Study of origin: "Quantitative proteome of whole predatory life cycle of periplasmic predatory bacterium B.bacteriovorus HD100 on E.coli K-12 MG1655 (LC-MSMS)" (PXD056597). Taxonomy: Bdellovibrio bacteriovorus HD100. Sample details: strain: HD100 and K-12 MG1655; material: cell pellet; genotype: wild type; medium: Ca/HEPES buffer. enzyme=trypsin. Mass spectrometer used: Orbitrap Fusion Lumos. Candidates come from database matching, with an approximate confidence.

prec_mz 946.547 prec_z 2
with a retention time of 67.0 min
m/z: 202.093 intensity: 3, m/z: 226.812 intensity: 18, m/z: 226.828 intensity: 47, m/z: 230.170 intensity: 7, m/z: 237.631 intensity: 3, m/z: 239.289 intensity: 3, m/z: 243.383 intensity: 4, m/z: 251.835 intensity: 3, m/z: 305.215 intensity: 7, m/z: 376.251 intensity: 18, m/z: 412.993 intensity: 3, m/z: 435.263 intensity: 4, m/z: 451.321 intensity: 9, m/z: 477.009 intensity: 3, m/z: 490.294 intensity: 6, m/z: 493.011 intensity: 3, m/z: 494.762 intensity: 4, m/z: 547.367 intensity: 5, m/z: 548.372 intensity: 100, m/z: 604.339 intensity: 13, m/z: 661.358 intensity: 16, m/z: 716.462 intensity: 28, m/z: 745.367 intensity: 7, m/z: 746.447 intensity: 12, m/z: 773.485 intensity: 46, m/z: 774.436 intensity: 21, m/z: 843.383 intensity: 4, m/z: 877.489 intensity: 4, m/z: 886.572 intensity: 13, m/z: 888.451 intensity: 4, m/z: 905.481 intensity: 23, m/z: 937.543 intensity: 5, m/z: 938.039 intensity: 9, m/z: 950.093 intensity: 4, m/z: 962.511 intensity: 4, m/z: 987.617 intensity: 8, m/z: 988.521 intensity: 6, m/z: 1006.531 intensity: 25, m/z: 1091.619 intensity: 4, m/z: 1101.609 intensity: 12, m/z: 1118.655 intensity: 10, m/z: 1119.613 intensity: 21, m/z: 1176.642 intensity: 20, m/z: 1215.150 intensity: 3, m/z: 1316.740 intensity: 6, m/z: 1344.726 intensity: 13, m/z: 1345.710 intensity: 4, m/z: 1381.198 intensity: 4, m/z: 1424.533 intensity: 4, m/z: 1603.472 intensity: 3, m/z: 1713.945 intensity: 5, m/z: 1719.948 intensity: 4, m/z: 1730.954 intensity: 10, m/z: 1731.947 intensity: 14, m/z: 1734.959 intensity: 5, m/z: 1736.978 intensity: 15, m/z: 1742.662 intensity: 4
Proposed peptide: (tmtpro)-ANNGLMTLGPAPK(tmtpro)
How sure: confident
PTMs: a TMTpro tag on the N-terminus and a TMTpro tag on K13; Formula: C71[13C]14H144N18[15N]4O23S; Calculated mass: 1891.0846 Da; Matched intensity: 69%; Cleavages seen: 11 of 12; Protein match: Uncharacterized protein (Bd0161, Q6MRC7); Taxon: Bdellovibrio bacteriovorus; Neutral mass: 1891.079 Da; Order taken from the database: P10-A11
Matched peaks:
m/z: 202.093 intensity: 3 ann: unassigned, m/z: 226.812 intensity: 18 ann: unassigned, m/z: 226.828 intensity: 47 ann: unassigned, m/z: 230.170 intensity: 7 ann: unassigned, m/z: 237.631 intensity: 3 ann: unassigned, m/z: 239.289 intensity: 3 ann: unassigned, m/z: 243.383 intensity: 4 ann: unassigned, m/z: 251.835 intensity: 3 ann: unassigned, m/z: 305.215 intensity: 7 ann: tag ion, m/z: 376.251 intensity: 18 ann: b1, m/z: 412.993 intensity: 3 ann: unassigned, m/z: 435.263 intensity: 4 ann: unassigned, m/z: 451.321 intensity: 9 ann: y1, m/z: 477.009 intensity: 3 ann: unassigned, m/z: 490.294 intensity: 6 ann: b2, m/z: 493.011 intensity: 3 ann: unassigned, m/z: 494.762 intensity: 4 ann: unassigned, m/z: 547.367 intensity: 5 ann: unassigned, m/z: 548.372 intensity: 100 ann: y2, m/z: 604.339 intensity: 13 ann: b3, m/z: 661.358 intensity: 16 ann: b4, m/z: 716.462 intensity: 28 ann: y4, m/z: 745.367 intensity: 7 ann: unassigned, m/z: 746.447 intensity: 12 ann: a5, m/z: 773.485 intensity: 46 ann: y5, m/z: 774.436 intensity: 21 ann: b5, m/z: 843.383 intensity: 4 ann: unassigned, m/z: 877.489 intensity: 4 ann: a6, m/z: 886.572 intensity: 13 ann: y6, m/z: 888.451 intensity: 4 ann: b6-17, m/z: 905.481 intensity: 23 ann: b6, m/z: 937.543 intensity: 5 ann: parent-18(2+), m/z: 938.039 intensity: 9 ann: parent-17(2+), m/z: 950.093 intensity: 4 ann: unassigned, m/z: 962.511 intensity: 4 ann: unassigned, m/z: 987.617 intensity: 8 ann: y7, m/z: 988.521 intensity: 6 ann: b7-18, m/z: 1006.531 intensity: 25 ann: b7, m/z: 1091.619 intensity: 4 ann: a8, m/z: 1101.609 intensity: 12 ann: b8-18, m/z: 1118.655 intensity: 10 ann: y8, m/z: 1119.613 intensity: 21 ann: b8, m/z: 1176.642 intensity: 20 ann: b9, m/z: 1215.150 intensity: 3 ann: unassigned, m/z: 1316.740 intensity: 6 ann: a11, m/z: 1344.726 intensity: 13 ann: b11, m/z: 1345.710 intensity: 4 ann: unassigned, m/z: 1381.198 intensity: 4 ann: unassigned, m/z: 1424.533 intensity: 4 ann: unassigned, m/z: 1603.472 intensity: 3 ann: unassigned, m/z: 1713.945 intensity: 5 ann: unassigned, m/z: 1719.948 intensity: 4 ann: unassigned, m/z: 1730.954 intensity: 10 ann: unassigned, m/z: 1731.947 intensity: 14 ann: unassigned, m/z: 1734.959 intensity: 5 ann: unassigned, m/z: 1736.978 intensity: 15 ann: unassigned, m/z: 1742.662 intensity: 4 ann: unassigned